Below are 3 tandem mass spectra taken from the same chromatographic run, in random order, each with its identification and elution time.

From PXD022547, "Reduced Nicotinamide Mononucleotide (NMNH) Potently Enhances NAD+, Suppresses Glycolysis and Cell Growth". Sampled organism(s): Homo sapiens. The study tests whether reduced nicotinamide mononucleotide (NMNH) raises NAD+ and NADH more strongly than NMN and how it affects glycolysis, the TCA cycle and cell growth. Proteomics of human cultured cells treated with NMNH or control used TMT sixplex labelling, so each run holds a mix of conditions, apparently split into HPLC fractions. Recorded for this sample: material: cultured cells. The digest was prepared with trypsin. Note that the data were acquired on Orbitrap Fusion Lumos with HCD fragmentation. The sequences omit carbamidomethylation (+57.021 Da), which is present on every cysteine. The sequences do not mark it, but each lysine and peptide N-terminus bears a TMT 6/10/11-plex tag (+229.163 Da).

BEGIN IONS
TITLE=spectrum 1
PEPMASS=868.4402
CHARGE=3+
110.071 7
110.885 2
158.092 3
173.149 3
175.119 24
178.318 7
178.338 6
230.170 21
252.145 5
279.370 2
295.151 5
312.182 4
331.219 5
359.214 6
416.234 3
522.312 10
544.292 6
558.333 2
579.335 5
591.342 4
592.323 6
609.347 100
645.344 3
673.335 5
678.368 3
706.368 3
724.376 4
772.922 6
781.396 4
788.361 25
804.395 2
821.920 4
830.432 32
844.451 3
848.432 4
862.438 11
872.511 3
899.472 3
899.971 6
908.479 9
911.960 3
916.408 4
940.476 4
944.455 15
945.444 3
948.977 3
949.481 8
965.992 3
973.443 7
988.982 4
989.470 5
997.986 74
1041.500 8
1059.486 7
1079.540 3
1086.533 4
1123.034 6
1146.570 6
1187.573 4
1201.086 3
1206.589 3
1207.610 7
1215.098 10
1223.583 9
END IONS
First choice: EGQEDQGLTKDYGN[+0.9840]SPLHR, very high, 99%
Peak labels:
m/z 175.119: y1
m/z 522.312: y4
m/z 609.347: y5
m/z 724.376: y6
m/z 781.396: y7
m/z 944.455: y8
m/z 1059.486: y9
m/z 844.451: y13^2
m/z 908.479: y14^2
m/z 965.992: y15^2
m/z 359.214: b1
m/z 416.234: b2
m/z 544.292: b3
m/z 673.335: b4
m/z 788.361: b5
m/z 973.443: b7
m/z 1086.533: b8
m/z 1187.573: b9
m/z 772.922: b10^2
m/z 830.432: b11^2
m/z 911.960: b12^2
m/z 940.476: b13^2
m/z 997.986: b14^2
m/z 1041.500: b15^2
m/z 1146.570: b17^2
m/z 1215.098: b18^2
m/z 158.092: y1-NH3
m/z 295.151: y2-NH3
m/z 591.342: y5-H2O
m/z 592.323: y5-NH3
m/z 706.368: y6-H2O
m/z 899.472: y14-H2O^2
m/z 899.971: y14-NH3^2
m/z 821.920: b11-NH3^2
m/z 988.982: b14-H2O^2
m/z 989.470: b14-NH3^2
m/z 1206.589: b18-NH3^2
m/z 331.219: a1
m/z 645.344: a4
m/z 945.444: a7
m/z 862.438: precursor-H2O^3
m/z 110.071: H immonium
m/z 230.170: tag ion
Retention time: 40.1 min

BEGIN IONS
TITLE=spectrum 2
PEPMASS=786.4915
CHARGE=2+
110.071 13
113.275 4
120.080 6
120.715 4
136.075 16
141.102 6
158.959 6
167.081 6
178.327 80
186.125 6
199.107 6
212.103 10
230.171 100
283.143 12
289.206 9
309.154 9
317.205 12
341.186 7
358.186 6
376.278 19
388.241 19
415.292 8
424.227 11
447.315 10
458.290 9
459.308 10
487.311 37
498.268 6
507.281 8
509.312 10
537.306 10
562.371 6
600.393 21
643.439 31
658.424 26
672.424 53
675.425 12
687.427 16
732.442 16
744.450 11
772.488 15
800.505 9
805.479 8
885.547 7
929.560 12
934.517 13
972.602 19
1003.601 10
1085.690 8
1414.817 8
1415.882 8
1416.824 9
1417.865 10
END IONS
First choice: SAVISLEGKPL, very high, 99%
Peak labels:
m/z 643.439: y4
m/z 772.488: y5
m/z 972.602: y7
m/z 1085.690: y8
m/z 317.205: b1
m/z 388.241: b2
m/z 487.311: b3
m/z 600.393: b4
m/z 687.427: b5
m/z 800.505: b6
m/z 929.560: b7
m/z 672.424: b9^2
m/z 289.206: a1
m/z 459.308: a3
m/z 230.171: tag ion
Retention time: 65.7 min

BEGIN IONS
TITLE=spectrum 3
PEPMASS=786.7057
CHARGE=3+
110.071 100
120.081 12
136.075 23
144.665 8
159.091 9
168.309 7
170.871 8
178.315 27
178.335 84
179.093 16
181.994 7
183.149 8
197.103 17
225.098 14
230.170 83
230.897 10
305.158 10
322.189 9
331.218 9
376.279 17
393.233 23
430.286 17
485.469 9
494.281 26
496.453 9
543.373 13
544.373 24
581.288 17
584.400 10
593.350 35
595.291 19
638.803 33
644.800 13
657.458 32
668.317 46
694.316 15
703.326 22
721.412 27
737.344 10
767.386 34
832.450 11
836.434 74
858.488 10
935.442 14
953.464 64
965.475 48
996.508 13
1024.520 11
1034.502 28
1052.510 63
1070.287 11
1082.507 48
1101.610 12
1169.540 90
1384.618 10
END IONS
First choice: YTVQDESHSEWVSCVRF, very high, 99%
Peak labels:
m/z 322.189: y2
m/z 581.288: y4
m/z 668.317: y5
m/z 767.386: y6
m/z 953.464: y7
m/z 1082.507: y8
m/z 1169.540: y9
m/z 393.233: b1
m/z 494.281: b2
m/z 593.350: b3
m/z 721.412: b4
m/z 836.434: b5
m/z 965.475: b6
m/z 1052.510: b7
m/z 595.291: b8^2
m/z 638.803: b9^2
m/z 703.326: b10^2
m/z 305.158: y2-NH3
m/z 644.800: y10-H2O^2
m/z 1034.502: b7-H2O
m/z 694.316: b10-H2O^2
m/z 1024.520: a7
m/z 197.103: SH-CO internal
m/z 225.098: SH internal
m/z 110.071: H immonium
m/z 120.081: F immonium
m/z 136.075: Y immonium
m/z 159.091: W immonium
m/z 230.170: tag ion
Retention time: 62.4 min